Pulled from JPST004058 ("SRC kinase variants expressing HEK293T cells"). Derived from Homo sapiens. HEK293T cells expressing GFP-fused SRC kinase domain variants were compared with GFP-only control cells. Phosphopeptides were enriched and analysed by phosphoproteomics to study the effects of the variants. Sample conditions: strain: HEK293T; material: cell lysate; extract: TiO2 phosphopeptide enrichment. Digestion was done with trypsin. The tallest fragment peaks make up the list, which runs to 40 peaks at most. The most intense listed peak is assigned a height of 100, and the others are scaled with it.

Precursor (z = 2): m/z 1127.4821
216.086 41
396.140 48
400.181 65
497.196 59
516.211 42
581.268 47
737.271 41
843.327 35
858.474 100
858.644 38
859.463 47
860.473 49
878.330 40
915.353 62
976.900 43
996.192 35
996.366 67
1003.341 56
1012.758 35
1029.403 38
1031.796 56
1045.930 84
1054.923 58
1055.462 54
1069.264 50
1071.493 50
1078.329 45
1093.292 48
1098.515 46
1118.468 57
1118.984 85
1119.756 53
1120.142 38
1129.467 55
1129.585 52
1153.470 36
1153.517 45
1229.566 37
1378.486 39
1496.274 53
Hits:
* GSSSVDEESFQY[Phospho]PSQQATVK - 0.90
Modifications: phosphorylation on Y12 | Formula: C92H141N24O40P | Calculated mass: 2252.9475 Da | Mass error: +1.0 ppm | Intensity explained: 20% | Protein's organism: Homo sapiens | Order not shown by the fragments: G1-S2, S3-F10, P13-K20
Fragment annotation:
| m/z | ion |
|---|---|
| 858.474 | y8 |
| 1229.566 | y10 |
| 1055.462 | y18^2+ |
| 1153.470 | b11 |
| 400.181 | b5-H2O |
| 1378.486 | b12-H2O |
| 1118.984 | prec-NH3^2+ |